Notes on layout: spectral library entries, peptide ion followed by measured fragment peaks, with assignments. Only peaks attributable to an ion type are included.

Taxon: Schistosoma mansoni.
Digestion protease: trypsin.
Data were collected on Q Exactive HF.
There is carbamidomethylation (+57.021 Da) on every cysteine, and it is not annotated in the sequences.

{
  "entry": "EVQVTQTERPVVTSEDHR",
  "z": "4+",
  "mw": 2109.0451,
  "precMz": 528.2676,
  "peak_mz": [169.133, 175.118, 197.128, 200.139, 201.123, 211.107, 228.134, 229.118, 294.167, 295.151, 312.177, 329.181, 339.166, 357.176, 387.198, 427.204, 438.235, 556.245, 643.276, 744.327, 1039.514],
  "i": [0.02, 0.20, 0.02, 0.12, 0.34, 0.15, 0.07, 0.02, 0.03, 0.04, 1.00, 0.02, 0.33, 0.03, 0.03, 0.04, 0.02, 0.03, 0.17, 0.25, 0.17],
  "ion": ["internal-PV-CO", "y1", "internal-PV", "internal-VQ-CO", "a2", "b2-H2O", "internal-VQ", "b2", "y2-H2O", "y2-NH3", "y2", "a3", "b3-H2O", "b3", "internal-TER", "y3", "b4-H2O", "y4", "y5", "y6", "y9"]
}
Confidence: 99%

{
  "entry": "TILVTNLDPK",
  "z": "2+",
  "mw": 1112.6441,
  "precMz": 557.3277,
  "peak_mz": [130.086, 147.112, 187.144, 215.139, 226.154, 244.165, 687.368, 786.437, 899.518],
  "i": [0.09, 0.23, 1.00, 0.28, 0.07, 0.45, 0.36, 0.13, 0.32],
  "ion": ["y1-NH3", "y1", "a2", "b2", "y2-H2O", "y2", "y6", "y7", "y8"]
}
Confidence: 99%

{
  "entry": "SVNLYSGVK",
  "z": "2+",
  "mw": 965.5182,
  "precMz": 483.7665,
  "peak_mz": [72.081, 84.081, 86.097, 87.056, 129.102, 130.086, 136.075, 147.112, 159.112, 187.107, 284.123, 301.150, 303.202, 390.234, 391.197, 553.297, 666.381, 703.334, 721.345, 763.399, 780.424],
  "i": [0.38, 0.22, 0.71, 0.11, 0.44, 0.07, 0.17, 0.15, 1.00, 0.17, 0.03, 0.04, 0.13, 0.13, 0.03, 0.25, 0.12, 0.04, 0.62, 0.08, 0.56],
  "ion": ["V immonium", "K-NH3 immonium", "L/I immonium", "N immonium", "y1-H2O", "y1-NH3", "Y immonium", "y1", "a2", "b2", "b3-NH3", "b3", "y3", "y4", "internal-NLY", "y5", "y6", "b7-H2O", "b7", "y7-NH3", "y7"]
}
Confidence: 99%

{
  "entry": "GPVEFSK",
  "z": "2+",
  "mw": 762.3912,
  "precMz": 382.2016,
  "peak_mz": [60.045, 70.066, 72.081, 84.045, 84.081, 102.055, 120.081, 127.086, 129.102, 130.086, 147.113, 155.081, 169.133, 197.128, 201.123, 207.113, 216.134, 226.154, 229.118, 234.144, 235.107, 254.149, 326.171, 353.691, 492.245, 510.255, 609.323],
  "i": [0.02, 1.00, 0.21, 0.29, 0.17, 0.17, 0.09, 0.50, 0.26, 0.07, 0.13, 0.35, 0.11, 0.08, 0.05, 0.02, 0.05, 0.03, 0.08, 0.23, 0.02, 0.01, 0.01, 0.08, 0.15, 0.26, 0.33],
  "ion": ["S immonium", "P immonium", "V immonium", "E-H2O immonium", "K-NH3 immonium", "E immonium", "F immonium", "a2", "y1-H2O", "y1-NH3", "y1", "b2", "internal-PV-CO", "internal-PV", "internal-VE-CO", "internal-FS-CO", "y2-H2O", "a3", "internal-VE", "y2", "internal-FS", "b3", "internal-PVE", "y6²⁺", "y4-H2O", "y4", "y5"]
}
Confidence: 98%